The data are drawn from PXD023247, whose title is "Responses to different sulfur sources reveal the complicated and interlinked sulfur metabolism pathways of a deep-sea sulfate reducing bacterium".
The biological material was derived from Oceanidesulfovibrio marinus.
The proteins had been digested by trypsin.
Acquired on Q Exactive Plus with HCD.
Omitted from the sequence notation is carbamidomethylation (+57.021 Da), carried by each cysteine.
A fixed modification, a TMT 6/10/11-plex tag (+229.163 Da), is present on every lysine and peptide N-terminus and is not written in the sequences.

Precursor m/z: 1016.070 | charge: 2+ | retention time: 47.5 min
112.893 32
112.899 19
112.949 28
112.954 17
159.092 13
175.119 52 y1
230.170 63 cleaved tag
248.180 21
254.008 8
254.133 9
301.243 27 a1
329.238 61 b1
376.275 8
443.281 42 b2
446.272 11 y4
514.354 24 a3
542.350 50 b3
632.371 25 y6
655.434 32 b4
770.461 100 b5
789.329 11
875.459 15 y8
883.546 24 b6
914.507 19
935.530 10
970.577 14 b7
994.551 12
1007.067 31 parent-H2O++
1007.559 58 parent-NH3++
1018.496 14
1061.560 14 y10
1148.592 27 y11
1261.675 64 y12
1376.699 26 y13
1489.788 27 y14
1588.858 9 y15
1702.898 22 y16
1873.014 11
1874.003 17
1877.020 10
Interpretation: VNVLDLSSVNESVTAVR
Assignment confidence: firm, 99%
Mods: only the fixed ones
Formula: C84[13C]4H152N23[15N]O30
Monoisotopic mass: 2030.1211 Da
Backbone bonds with an ion: 11 of 16
Observed mass: 2030.125 Da